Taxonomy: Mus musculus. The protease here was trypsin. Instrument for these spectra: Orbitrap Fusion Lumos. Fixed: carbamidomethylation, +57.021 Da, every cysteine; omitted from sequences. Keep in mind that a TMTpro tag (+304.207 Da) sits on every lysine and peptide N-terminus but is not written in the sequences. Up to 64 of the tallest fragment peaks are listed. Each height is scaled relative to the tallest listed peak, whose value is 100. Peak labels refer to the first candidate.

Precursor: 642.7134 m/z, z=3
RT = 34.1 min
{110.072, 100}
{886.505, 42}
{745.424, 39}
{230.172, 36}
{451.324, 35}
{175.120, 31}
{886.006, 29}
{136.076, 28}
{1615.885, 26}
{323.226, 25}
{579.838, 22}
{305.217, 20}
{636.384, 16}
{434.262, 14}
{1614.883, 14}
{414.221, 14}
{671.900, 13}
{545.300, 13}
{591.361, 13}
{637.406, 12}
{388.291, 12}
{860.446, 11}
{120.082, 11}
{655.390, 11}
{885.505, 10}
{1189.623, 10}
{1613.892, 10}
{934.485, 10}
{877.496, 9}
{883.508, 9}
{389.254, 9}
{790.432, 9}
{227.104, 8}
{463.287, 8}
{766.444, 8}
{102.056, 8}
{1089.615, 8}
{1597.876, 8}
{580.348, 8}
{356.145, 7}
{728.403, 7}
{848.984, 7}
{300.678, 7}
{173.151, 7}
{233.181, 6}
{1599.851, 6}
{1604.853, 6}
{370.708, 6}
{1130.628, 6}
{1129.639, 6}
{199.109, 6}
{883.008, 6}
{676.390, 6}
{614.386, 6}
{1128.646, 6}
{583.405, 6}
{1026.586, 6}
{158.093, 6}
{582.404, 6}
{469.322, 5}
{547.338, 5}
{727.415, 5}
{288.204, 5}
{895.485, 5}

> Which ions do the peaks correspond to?
m/z 175.120: y1
m/z 288.204: y2
m/z 389.254: y3
m/z 745.424: y6
m/z 860.446: y7
m/z 1189.623: y10
m/z 469.322: b3++
m/z 591.361: b5++
m/z 655.390: b6++
m/z 158.093: y1-NH3
m/z 727.415: y6-H2O
m/z 728.403: y6-NH3
m/z 102.056: imm E
m/z 305.217: intact tag

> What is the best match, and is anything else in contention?
KSLEDQVETLR
Estimated confidence: 99%

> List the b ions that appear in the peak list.
b3, b5 and b6.